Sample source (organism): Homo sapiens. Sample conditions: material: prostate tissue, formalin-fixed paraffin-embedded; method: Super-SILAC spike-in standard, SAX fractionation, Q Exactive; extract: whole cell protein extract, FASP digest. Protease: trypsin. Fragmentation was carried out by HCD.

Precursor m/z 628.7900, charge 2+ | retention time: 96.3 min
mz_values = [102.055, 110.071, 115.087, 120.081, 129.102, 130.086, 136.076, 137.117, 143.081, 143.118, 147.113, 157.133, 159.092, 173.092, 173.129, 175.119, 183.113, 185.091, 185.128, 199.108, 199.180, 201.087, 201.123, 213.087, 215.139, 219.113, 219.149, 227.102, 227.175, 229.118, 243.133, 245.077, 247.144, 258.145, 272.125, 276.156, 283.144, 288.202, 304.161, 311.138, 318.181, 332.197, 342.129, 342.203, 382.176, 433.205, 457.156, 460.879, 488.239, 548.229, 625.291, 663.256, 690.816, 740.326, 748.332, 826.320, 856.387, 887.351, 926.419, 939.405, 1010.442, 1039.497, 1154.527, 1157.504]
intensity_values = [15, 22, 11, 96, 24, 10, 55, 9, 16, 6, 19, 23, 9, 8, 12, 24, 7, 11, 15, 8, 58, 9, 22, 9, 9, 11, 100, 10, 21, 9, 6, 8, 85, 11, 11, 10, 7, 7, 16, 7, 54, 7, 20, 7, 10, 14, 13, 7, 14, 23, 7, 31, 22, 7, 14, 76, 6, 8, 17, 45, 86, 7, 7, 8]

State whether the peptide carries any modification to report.
Yes, it bears deamidation on N6.

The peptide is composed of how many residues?
10 amino acid residues.

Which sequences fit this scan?
VFALYN[Deamidated]DEER - 99%

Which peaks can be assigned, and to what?
102.055 Imm-E; 120.081 Imm-F; 136.076 Imm-Y; 157.133 int(AL-CO); 175.119 y1; 185.128 int(AL); 219.113 int(FA); 219.149 a2; 245.077 int(DE); 247.144 b2; 304.161 y2; 318.181 b3; 332.197 int(FAL); 433.205 y3; 548.229 y4; 663.256 y5; 826.320 y6; 939.405 y7; 1010.442 y8; 1157.504 y9